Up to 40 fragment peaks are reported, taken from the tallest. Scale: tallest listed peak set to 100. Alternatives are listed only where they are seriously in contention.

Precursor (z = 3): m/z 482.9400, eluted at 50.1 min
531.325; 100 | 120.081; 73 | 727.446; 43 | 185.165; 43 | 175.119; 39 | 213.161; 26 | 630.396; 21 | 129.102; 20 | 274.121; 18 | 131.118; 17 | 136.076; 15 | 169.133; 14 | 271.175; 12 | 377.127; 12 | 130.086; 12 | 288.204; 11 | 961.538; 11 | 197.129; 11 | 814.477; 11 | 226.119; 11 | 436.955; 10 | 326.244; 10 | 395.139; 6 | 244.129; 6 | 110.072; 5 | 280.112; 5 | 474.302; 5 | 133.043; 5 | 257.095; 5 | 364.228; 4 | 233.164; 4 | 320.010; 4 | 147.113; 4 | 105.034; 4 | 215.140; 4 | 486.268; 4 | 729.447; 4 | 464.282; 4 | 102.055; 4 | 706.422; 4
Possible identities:
1. VILC[+57.0215]FSPVGSVLR [high]
Mods: carbamidomethylation on C4; Chemical formula: C66H111N17O17S; From protein: Dynein axonemal heavy chain 17 (DNAH17, Q9UFH2); Protein positions: 2927-2939; Organism: Homo sapiens; Observed mass: 1445.798 Da; Residues the ladder does not order: V1-I2, S10-V11
Fragment ions: imm F 120.081, imm C(cam) 133.043, internal-PV-CO 169.133, y(1) 175.119, a(2) 185.165, internal-PV 197.129, b(2) 213.161, internal-VGS-H2O 226.119, internal-VGS 244.129, y(2)-NH3 271.175, internal-LC[+57.0215] 274.121, y(2) 288.204, b(3) 326.244, y(7)^2 364.228, internal-C[+57.0215]FS-H2O 377.127, internal-C[+57.0215]FS 395.139, y(4) 474.302, b(4) 486.268, y(5) 531.325, y(6) 630.396, y(7) 727.446, y(8) 814.477, y(9) 961.538

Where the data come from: Species sampled: Homo sapiens. Conditions of this sample: material: ejaculated spermatozoa. Protease used: trypsin. Note that fragmentation was by HCD.